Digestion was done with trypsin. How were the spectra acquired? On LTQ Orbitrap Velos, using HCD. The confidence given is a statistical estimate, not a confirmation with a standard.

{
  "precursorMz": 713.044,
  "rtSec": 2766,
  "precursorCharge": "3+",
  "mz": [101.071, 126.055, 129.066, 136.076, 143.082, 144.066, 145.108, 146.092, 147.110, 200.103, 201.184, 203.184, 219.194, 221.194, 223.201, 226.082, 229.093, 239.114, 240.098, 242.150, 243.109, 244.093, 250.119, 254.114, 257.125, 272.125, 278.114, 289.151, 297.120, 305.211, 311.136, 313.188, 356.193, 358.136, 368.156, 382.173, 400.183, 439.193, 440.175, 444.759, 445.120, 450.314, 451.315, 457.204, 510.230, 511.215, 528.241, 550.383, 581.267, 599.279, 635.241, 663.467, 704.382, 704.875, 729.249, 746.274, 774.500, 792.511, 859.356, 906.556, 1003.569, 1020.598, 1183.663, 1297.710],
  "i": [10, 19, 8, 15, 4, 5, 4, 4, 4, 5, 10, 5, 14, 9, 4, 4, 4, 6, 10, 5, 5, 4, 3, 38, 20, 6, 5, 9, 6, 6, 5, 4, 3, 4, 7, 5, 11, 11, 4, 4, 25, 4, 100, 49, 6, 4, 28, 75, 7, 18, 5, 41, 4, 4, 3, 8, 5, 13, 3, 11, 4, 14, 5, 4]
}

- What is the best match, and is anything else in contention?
  [+42.0106]-TQQGAALQNYNNELVK[+304.2054] (confidence 99%)

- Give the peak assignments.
  y1 (451.32), y2 (550.38), b4 (457.20), y3 (663.47), b2-H2O (254.11), b5 (528.24), int. QQ (257.13), b6 (599.28), imm(Y) (136.08), y6 (1020.60), y4 (792.51), y5 (906.56), b3 (400.18), b4-H2O (439.19), imm(Q) (101.07), int. GA (129.07), b6-H2O (581.27), tag ion (305.21), b2 (272.13), b5-H2O (510.23), int. NY (278.11), b3-H2O (382.17), b1 (144.07), int. GAA (200.10), int. QN (243.11), y7 (1183.66), int. LQ (242.15), y4-H2O (774.50), int. NNE (358.14), int. NE (244.09), b4-NH3 (440.18), int. ALQ (313.19), int. NE-H2O (226.08), y9-H2O(2+) (704.38), y9-NH3(2+) (704.88), y6-NH3 (1003.57), int. NN (229.09), y8 (1297.71), b5-NH3 (511.22), int. AA (143.08), int. LQN (356.19), int. NY-CO (250.12)

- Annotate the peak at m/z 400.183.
  m/z: 400.183 | Ion: b3 | Description: the first 3 residues (TQQ), charge 1+